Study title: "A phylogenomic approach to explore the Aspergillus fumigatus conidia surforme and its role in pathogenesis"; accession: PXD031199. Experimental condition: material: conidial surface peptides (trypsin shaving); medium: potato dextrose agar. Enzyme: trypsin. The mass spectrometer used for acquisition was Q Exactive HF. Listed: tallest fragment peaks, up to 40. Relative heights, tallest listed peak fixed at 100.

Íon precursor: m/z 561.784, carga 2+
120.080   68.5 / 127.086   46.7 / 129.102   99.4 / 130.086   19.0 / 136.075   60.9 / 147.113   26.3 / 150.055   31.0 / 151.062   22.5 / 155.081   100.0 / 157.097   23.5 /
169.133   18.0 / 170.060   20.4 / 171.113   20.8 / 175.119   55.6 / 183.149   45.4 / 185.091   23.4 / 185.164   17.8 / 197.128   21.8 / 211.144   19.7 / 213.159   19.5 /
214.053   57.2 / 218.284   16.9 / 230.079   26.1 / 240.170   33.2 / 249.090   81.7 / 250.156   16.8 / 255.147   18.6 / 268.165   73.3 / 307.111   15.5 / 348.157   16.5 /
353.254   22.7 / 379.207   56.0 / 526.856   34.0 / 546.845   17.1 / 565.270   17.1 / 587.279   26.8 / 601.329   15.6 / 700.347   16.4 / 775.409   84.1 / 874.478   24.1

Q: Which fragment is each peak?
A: y1 +R = 175.119; y3 +FG = 379.207; y5 +AD = 565.270; y7 +PL = 775.409; y8 +V = 874.478; b2 +TM(+15.99) = 249.090; b3 +V = 348.157; b2-CH4SO = 185.091; F immonium = 120.080

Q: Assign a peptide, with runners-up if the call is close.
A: TM(+15.99)VPLADFGR (near certain, 99%)

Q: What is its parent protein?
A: Aspergillopepsin-2 (IFM60648_03537, A0ABQ1A2B5, Aspergillus lentulus), residues 219 to 228 (other genes whose proteins hold it: 4).